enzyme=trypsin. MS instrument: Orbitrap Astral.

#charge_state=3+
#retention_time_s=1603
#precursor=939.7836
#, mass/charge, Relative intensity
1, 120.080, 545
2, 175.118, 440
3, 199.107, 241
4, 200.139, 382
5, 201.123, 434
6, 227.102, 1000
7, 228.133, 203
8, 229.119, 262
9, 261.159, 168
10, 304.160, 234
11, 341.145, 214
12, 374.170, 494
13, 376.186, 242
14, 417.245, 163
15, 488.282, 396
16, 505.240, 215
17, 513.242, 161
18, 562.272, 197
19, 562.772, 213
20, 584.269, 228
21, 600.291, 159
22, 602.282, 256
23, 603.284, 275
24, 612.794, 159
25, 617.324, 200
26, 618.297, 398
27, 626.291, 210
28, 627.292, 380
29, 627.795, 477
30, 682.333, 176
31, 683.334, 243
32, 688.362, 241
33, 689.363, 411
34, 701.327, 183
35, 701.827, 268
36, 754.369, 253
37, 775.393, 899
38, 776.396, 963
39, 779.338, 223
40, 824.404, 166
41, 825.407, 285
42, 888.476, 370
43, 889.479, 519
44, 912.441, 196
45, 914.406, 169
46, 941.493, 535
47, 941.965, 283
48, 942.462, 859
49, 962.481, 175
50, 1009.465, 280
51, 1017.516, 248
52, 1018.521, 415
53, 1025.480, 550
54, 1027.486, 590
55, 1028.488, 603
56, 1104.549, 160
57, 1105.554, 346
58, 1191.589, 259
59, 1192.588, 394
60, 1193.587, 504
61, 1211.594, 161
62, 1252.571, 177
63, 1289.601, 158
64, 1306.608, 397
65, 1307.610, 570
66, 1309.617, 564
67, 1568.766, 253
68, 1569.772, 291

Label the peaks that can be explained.
mz,ion
175.118,y1
304.160,y2
417.245,y3
488.282,y4
617.324,y5
688.362,y6
775.393,y7
888.476,y8
1017.516,y9
1104.549,y10
1191.589,y11
1306.608,y12
228.133,b2
682.333,b6
824.404,b8
1025.480,b10
513.242,b10++
626.291,b12++
600.291,y5-NH3
200.139,a2
341.145,int NPE
374.170,int PEF
376.186,int FLD
602.282,int PEFLD
120.080,immonium F
1307.610,y12 isotope

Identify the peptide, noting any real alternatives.
NIAM(+15.99)HVAASNPEFLDSSEISAEAIER [99%]

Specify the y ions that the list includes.
y1, y2, y3, y4, y5, y6, y7, y8, y9, y10, y11 and y12.

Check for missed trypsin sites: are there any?
No missed sites.

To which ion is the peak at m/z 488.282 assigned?
m/z 488.282 is assigned as y4, that is, the last 4 residues (AIER), charge 1+.

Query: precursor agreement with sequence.
Theory gives m/z 939.7835; the error is then +0.1 ppm.